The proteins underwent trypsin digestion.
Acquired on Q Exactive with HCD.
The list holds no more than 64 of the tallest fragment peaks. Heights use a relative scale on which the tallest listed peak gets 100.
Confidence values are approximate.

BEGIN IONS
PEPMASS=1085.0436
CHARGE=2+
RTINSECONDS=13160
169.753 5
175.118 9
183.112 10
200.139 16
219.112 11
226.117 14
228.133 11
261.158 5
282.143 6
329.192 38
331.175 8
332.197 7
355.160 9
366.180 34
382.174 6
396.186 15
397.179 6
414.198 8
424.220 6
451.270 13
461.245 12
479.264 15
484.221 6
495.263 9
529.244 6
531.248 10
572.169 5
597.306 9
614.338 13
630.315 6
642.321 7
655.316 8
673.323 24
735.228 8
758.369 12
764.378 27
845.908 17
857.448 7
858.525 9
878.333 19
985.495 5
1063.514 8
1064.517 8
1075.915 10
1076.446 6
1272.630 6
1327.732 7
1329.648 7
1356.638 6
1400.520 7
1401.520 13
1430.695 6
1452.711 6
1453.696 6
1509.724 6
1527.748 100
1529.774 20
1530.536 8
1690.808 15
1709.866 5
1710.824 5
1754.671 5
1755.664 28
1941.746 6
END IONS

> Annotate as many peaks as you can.
175.118 -> y1 +R, 329.192 -> y3 +GP, 531.248 -> y5 +SN(deam), 630.315 -> y6 +V, 758.369 -> y7 +Q, 857.448 -> y8 +V, 985.495 -> y9 +Q, 1272.630 -> y11 +WT, 1329.648 -> y12 +G, 1430.695 -> y13 +T, 1527.748 -> y14 +P, 764.378 -> y14++, 1690.808 -> y15 +Y, 845.908 -> y15++, 219.112 -> b2 +FA, 366.180 -> b3 +F, 479.264 -> b4 +L, 642.321 -> b5 +Y, 1509.724 -> y14-H2O, 451.270 -> a4, 200.139 -> int(QV-CO), 228.133 -> int(QV), 261.158 -> int(FL), 332.197 -> int(AFL), 424.220 -> int(FLY)

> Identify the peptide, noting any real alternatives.
1. FAFLYPTGWTQVQVSN(deam)GPR, 0.99

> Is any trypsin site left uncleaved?
None were missed.